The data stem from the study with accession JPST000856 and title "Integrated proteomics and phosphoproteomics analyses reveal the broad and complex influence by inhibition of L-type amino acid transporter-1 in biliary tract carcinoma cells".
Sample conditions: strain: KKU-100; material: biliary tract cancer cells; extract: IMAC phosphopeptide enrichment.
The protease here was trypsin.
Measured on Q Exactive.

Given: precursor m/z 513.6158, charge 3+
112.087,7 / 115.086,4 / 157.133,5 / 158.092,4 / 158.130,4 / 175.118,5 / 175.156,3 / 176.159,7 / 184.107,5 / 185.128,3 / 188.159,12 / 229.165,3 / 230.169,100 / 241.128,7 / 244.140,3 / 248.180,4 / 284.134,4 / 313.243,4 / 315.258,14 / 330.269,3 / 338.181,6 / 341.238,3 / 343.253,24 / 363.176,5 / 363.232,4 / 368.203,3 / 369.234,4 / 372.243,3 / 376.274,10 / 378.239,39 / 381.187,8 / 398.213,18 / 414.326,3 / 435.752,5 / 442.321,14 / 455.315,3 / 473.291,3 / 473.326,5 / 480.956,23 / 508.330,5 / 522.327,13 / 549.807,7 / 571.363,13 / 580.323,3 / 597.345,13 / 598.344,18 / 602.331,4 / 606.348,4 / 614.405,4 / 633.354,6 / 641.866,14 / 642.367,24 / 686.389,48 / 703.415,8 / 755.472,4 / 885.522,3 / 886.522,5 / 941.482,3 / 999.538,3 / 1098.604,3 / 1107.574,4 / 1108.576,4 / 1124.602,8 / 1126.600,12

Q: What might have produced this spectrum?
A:
1. (+229.16)-LVEDK(+229.16)PGS(+79.97)R: 0.99

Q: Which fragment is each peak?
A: 112.087 imm R-NH3, 158.092 y1-NH3, 175.118 y1, 230.169 whole tag, 244.140 y2-H3PO4, 315.258 a1, 343.253 b1, 378.239 y5-H3PO4++, 398.213 y4-H3PO4, 414.326 a2, 435.752 y6-H3PO4++, 442.321 b2, 480.956 p-H3PO4+++, 522.327 b5++, 549.807 y8-H3PO4++, 571.363 b3, 602.331 EDK(+229.16) internal, 686.389 b4, 755.472 y5-H3PO4, 999.538 y7-H3PO4, 1098.604 y8-H3PO4

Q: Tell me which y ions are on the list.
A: y1.

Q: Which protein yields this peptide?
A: Serine/arginine-rich splicing factor 4 (SRSF4, Q08170), residues 172 to 180.